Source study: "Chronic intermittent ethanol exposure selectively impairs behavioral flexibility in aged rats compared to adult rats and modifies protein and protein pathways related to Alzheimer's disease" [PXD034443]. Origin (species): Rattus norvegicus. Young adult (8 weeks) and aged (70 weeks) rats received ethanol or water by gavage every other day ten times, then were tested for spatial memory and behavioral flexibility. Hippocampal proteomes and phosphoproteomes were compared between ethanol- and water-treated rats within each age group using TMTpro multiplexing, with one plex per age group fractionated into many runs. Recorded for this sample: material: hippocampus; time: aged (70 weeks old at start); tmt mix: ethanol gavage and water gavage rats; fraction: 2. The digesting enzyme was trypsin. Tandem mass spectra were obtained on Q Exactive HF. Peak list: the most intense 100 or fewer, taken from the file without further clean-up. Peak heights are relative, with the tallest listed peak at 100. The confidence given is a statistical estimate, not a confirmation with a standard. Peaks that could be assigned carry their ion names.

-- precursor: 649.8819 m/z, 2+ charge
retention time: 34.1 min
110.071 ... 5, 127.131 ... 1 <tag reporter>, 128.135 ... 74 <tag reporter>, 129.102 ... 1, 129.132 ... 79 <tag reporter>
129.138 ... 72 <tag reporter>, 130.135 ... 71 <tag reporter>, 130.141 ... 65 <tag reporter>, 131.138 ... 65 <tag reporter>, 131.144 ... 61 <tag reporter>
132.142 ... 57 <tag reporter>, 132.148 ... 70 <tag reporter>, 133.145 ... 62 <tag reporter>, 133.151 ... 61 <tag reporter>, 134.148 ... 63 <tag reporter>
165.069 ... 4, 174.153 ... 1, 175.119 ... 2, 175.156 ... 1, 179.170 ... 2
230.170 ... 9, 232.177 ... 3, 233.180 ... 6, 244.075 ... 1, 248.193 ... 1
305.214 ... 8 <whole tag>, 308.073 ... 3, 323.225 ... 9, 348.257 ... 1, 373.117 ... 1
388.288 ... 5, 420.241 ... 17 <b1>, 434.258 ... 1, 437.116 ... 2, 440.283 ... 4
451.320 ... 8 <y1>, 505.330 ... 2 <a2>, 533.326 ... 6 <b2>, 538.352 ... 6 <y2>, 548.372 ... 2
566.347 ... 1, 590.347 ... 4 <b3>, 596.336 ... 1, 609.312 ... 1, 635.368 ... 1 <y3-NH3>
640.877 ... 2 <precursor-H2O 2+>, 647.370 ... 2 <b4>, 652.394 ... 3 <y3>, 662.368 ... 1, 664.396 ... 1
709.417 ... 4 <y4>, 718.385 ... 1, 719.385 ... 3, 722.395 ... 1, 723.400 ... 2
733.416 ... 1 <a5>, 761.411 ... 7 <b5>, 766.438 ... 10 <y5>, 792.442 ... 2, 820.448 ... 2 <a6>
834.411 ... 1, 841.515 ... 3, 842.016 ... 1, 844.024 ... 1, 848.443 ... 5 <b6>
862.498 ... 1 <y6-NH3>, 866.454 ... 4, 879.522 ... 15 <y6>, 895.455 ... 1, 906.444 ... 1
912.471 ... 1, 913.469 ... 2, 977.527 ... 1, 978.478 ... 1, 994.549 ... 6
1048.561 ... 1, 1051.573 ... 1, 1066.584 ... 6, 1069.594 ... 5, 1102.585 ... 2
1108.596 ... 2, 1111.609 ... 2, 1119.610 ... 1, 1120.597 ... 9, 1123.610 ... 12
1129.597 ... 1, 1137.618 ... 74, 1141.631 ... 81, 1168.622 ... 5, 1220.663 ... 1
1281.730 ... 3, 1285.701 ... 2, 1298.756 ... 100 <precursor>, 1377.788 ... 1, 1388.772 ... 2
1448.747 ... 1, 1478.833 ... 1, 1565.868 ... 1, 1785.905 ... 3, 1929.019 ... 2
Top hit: (tmtpro)-DLGGNSK(tmtpro) (confidence 99%)
Chemical formula: C43[13C]14H97N11[15N]4O18 | Precursor error: +0.4 ppm | Intensity explained: 76% | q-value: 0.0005 | Residues the ladder does not order: none